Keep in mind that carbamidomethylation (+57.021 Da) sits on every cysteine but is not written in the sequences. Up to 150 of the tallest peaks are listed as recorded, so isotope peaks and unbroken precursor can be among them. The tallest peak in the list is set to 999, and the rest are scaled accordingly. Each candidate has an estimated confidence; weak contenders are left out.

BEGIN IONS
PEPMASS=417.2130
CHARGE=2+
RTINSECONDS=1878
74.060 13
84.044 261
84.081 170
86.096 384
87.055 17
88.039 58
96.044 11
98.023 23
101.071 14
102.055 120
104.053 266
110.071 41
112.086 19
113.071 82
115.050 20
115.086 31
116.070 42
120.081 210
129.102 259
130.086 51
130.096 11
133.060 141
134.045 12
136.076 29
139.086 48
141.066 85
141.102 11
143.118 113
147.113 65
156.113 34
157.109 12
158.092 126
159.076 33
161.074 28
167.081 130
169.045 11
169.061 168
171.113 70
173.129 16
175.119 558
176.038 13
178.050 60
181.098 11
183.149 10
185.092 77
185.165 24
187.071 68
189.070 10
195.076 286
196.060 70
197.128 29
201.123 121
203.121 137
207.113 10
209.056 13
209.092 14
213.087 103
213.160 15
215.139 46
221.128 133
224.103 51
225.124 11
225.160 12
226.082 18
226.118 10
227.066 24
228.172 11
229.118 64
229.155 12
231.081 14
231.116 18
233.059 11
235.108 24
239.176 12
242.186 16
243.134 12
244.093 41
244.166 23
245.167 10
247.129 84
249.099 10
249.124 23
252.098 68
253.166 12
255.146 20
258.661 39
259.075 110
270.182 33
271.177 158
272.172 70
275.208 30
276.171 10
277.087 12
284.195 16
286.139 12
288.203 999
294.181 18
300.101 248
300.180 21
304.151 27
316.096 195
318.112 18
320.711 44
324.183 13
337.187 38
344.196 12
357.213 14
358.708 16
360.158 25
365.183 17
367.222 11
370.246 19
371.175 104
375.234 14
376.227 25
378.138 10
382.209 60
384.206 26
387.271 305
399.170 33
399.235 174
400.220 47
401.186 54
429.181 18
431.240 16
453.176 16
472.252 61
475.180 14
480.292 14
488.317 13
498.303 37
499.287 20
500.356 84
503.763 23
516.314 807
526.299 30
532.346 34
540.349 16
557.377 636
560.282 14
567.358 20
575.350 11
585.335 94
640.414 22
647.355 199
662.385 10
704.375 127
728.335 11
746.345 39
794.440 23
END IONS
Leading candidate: EGMVELR
Conf.: 0.98
Calculated monoisotopic mass: 832.4113 Da | Precursor mass error: +0.2 ppm | Share of listed intensity explained: 49% | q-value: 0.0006 | From protein: Protein TRIGALACTOSYLDIACYLGLYCEROL 4, chloroplastic (KIW84_046252, A0A9D5AVA2) | Organism: Pisum sativum | Order not shown by the fragments: V4-E5
What each peak is: 288.203 (y2) | 516.314 (y4) | 175.119 (y1) | 86.096 (immonium L/I) | 104.053 (immonium M) | 84.044 (immonium E-H2O) | 300.101 (b3-H2O) | 647.355 (y5) | 399.235 (y3-H2O) | 169.061 (b2-H2O) | 271.177 (y2-NH3) | 203.121 (internal MV-CO) | 704.375 (y6) | 158.092 (y1-NH3) | 201.123 (internal VE-CO) | 102.055 (a1) | 187.071 (b2) | 229.118 (internal VE) | 400.220 (y3-NH3) | 215.139 (internal EL-CO) | 258.661 (y4++) | 498.303 (y4-H2O) | 399.170 (b4-H2O) | 159.076 (a2) | 161.074 (internal GM-CO) | 360.158 (internal MVE) | 499.287 (y4-NH3) | 112.086 (immonium R-NH3) | 318.112 (b3) | 231.116 (internal MV) | 324.183 (y5++) | 157.109 (y1-H2O) | 243.134 (internal EL) | 225.124 (internal EL-H2O) | 189.070 (internal GM)
Apparently also in the isolation window: DGSSLSIR (2+), giving 375.234 (y3) | 488.317 (y4) | 575.350 (y5) | 662.385 (y6)

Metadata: Source organism: Lathyrus oleraceus. Sample details: material: chloroplast membrane fraction; extract: sucrose gradient membrane fraction, in-gel tryptic digest. Enzyme used for proteolysis: trypsin. The measurements were made on Orbitrap Eclipse.